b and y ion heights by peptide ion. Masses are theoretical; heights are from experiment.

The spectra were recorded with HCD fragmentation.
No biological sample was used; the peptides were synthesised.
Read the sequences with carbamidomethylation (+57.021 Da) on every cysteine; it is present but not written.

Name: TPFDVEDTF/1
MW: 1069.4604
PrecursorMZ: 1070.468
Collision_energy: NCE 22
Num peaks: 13
199.1077 30 b2
346.1761 80 b3
382.1609 10 y3
461.2031 390 b4
511.2035 30 y4
560.2715 879 b5
610.2719 40 y5
689.3141 769 b6
725.2988 60 y6
804.3410 999 b7
872.3672 80 y7
905.3887 909 b8
969.4200 120 y8

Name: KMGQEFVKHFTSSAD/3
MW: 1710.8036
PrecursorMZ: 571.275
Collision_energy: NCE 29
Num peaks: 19
134.0448 999 y1
205.0819 480 y2
260.1427 40 b2
292.1139 70 y3
379.1460 60 y4
445.2228 140 b4
480.1936 40 y5
543.2817 60 b9++
574.2654 190 b5
616.8159 160 b10++
667.3397 240 b11++
710.8557 230 b12++
721.3338 140 b6
726.8413 150 y13++
754.3718 579 b13++
789.8903 440 b14++
792.3616 230 y14++
820.4022 130 b7
892.4159 70 y8

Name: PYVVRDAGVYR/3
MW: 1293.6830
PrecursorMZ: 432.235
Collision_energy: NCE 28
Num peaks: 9
175.1190 30 y1
261.1234 60 b2
418.7223 20 y7++
468.2565 120 y8++
494.2722 20 y4
517.7907 669 y9++
565.3093 30 y5
599.3224 999 y10++
680.3362 10 y6

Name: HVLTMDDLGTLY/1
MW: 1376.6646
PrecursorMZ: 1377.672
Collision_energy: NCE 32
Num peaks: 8
237.1346 919 b2
350.2187 400 b3
451.2664 400 b4
697.3338 450 b6
812.3607 999 b7
982.4662 509 b9
1083.5139 380 b10
1196.5980 350 b11

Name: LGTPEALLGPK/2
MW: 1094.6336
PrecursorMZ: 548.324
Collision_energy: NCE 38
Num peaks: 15
147.1128 60 y1
171.1128 420 b2
244.1656 300 y2
272.1605 130 b3
301.1870 709 y3
412.7475 969 y8++
414.2711 410 y4
463.2713 30 y9++
527.3552 220 y5
569.2930 20 b6
598.3923 709 y6
727.4349 759 y7
824.4876 999 y8
925.5353 50 y9
982.5568 150 y10

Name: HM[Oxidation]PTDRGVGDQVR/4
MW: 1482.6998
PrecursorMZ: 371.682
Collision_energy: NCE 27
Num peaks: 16
137.5973 10 y2++
175.1190 999 y1
242.1047 100 b4++
274.1874 879 y2
285.1016 779 b2
377.6687 30 b6++
402.2459 430 y3
406.1794 260 b7++
443.7463 40 y8++
455.7136 270 b8++
484.2244 500 b9++
501.2598 240 y9++
517.2729 40 y4
541.7378 310 b10++
574.2944 80 y5
605.7671 20 b11++

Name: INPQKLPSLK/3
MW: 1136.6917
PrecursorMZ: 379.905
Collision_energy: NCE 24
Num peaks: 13
147.1128 60 y1
222.6445 40 y4++
228.1343 160 b2
260.1969 30 y2
347.2289 30 y3
407.2633 30 y7++
444.2816 290 y4
455.7896 999 y8++
512.8111 230 y9++
557.3657 80 y5
581.3406 10 b5
685.4607 130 y6
813.5193 50 y7

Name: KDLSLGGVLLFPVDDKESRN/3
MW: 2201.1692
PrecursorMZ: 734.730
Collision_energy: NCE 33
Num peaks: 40
133.0608 40 y1
244.1292 110 b2
289.1619 20 y2
317.1694 50 y5++
336.1898 10 b7++
357.2133 100 b3
374.6828 80 y6++
376.1939 170 y3
385.7240 60 b8++
432.1963 90 y7++
442.2660 70 b9++
444.2453 40 b4
481.7305 70 y8++
498.8080 20 b10++
505.2365 120 y4
530.2569 999 y9++
557.3293 70 b5
603.7911 300 y10++
614.3508 30 b6
633.3315 180 y5
660.3331 30 y11++
670.4028 10 b13++
671.3723 100 b7
716.8752 50 y12++
748.3584 160 y6
770.4407 360 b8
794.9201 20 y14++
823.4308 60 y15++
863.3854 260 y7
879.9729 20 y16++
883.5247 430 b9
923.4889 30 y17++
962.4537 120 y8
980.0309 20 y18++
996.6088 280 b10
1037.5444 20 y19++
1059.5065 769 y9
1143.6772 110 b11
1206.5750 130 y10
1319.6591 30 y11

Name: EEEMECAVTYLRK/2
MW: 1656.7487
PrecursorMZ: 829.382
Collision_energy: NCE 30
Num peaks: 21
147.1128 90 y1
259.0925 310 b2
303.2139 210 y2
388.1351 509 b3
416.2980 140 y3
505.7762 100 y8++
519.1755 70 b4
570.2975 70 y9++
579.3613 320 y4
635.8177 180 y10++
648.2181 100 b5
680.4090 849 y5
700.3391 280 y11++
764.8604 160 y12++
779.4774 480 y6
850.5145 549 y7
879.2859 90 b7
1010.5452 999 y8
1139.5878 689 y9
1270.6283 360 y10
1399.6708 300 y11

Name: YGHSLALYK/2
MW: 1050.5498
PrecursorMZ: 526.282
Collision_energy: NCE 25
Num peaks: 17
147.1128 160 y1
221.0921 30 b2
310.1761 150 y2
358.1510 160 b3
416.2398 999 y7++
423.2602 30 y3
444.7505 340 y8++
445.1830 40 b4
494.2973 50 y4
558.2671 30 b5
607.3813 60 y5
629.3042 60 b6
694.4134 280 y6
742.3882 150 b7
831.4723 50 y7
888.4938 40 y8
905.4516 80 b8

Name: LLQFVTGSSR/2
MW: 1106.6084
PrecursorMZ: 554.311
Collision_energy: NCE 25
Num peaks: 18
175.1190 21 y1
227.1754 631 b2
254.1297 21 y5++
262.1510 53 y2
303.6639 42 y6++
349.1830 84 y3
355.2340 662 b3
406.2045 515 y4
441.2274 747 y8++
497.7694 168 y9++
502.3024 189 b4
507.2521 999 y5
601.3708 116 b5
606.3206 568 y6
702.4185 32 b6
753.3890 852 y7
881.4476 568 y8
994.5316 42 y9